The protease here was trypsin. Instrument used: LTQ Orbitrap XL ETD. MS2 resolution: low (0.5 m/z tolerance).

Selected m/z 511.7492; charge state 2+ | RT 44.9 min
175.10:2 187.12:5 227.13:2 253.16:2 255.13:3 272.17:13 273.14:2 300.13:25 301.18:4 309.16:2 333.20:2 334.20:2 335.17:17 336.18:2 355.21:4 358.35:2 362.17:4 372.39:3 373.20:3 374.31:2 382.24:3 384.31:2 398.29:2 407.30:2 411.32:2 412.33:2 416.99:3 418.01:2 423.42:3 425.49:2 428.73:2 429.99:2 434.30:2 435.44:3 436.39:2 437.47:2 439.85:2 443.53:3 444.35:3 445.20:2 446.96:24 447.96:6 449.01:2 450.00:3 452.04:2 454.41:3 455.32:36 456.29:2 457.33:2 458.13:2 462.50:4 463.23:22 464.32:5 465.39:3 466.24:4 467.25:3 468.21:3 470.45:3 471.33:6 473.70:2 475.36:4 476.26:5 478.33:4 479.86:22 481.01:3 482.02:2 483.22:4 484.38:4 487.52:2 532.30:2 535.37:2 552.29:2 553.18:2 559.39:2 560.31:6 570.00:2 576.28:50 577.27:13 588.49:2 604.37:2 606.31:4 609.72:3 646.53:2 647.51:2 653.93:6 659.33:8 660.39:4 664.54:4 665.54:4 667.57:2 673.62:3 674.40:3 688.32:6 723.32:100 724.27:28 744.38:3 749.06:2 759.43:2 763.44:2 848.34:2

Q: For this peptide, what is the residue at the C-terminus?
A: Arginine, written R.

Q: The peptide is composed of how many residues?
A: Residue count: 7.

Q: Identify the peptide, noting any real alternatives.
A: LWM[Oxidation]LQC[Carbamidomethyl]R (99%)

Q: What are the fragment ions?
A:
175.10: y1
272.17: a2
300.13: b2
335.17: y2
455.32: y6 2+
463.23: y3
464.32: y3 M+1
560.31: b4
576.28: y4
577.27: y4 M+1
688.32: b5
723.32: y5
724.27: y5 M+1

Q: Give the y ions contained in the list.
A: y1, y2, y3, y4, y5 and y6.

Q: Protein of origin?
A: pyruvate, phosphate dikinase (TCDM_00696, V5BBD4), residues 359 to 365.

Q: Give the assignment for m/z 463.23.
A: The annotation at m/z 463.23 is y3, which stands for the last 3 residues (QCR), charge 1+.